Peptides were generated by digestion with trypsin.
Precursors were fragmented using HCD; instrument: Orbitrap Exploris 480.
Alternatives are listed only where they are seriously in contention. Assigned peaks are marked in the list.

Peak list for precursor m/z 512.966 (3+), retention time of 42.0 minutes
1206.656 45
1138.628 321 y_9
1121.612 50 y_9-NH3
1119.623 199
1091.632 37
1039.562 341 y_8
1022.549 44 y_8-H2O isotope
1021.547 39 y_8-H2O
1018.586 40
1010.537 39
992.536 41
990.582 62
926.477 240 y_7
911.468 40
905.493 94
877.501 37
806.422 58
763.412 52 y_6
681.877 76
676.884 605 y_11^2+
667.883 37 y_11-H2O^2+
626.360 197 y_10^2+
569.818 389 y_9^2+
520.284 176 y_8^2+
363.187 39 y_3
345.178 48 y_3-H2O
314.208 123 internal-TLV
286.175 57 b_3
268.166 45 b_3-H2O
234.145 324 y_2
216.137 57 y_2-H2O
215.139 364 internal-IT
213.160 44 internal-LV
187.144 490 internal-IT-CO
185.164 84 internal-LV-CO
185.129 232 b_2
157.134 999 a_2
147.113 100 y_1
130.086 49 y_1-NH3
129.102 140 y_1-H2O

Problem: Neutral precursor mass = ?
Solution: 1535.876 Da. Working: subtract the proton mass 1.00728 from the m/z, then multiply by 3.

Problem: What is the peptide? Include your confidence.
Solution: AITLVIYRMLESK (confidence 0.99)

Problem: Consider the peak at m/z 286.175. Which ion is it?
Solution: m/z 286.175 corresponds to b_3, i.e. the first 3 residues (AIT), charge 1+.